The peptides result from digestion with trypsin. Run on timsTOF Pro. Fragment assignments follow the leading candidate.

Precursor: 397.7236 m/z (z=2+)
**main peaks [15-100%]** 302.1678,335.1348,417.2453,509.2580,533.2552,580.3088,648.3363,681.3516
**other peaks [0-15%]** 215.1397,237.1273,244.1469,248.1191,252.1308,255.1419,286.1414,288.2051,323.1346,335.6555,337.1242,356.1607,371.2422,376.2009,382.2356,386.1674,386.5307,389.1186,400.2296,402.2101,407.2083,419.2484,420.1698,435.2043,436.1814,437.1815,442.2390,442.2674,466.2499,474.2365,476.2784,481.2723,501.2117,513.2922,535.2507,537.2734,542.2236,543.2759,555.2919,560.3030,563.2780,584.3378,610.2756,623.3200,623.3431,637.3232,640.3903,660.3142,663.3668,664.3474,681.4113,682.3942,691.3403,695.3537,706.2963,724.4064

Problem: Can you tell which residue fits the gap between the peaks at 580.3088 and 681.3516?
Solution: Observed difference: 101.0428. Matching residue: threonine (T). Residue mass: 101.0477.

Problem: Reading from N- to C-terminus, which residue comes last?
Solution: Lysine, K.

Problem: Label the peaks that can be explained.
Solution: b_2 at 215.1397, internal YGN at 335.1348, y_4 at 417.2453, internal TYGN at 436.1814, y_5-NH3 at 563.2780, y_5 at 580.3088, b_6 at 648.3363, y_6 at 681.3516

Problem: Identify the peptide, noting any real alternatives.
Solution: LTYGNVK
Reliability: 90%

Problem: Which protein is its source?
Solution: Dipeptidyl-peptidase (GKD17_04620, A0A858XJG4), residues 580 to 586; number of other genes with the same peptide: 5.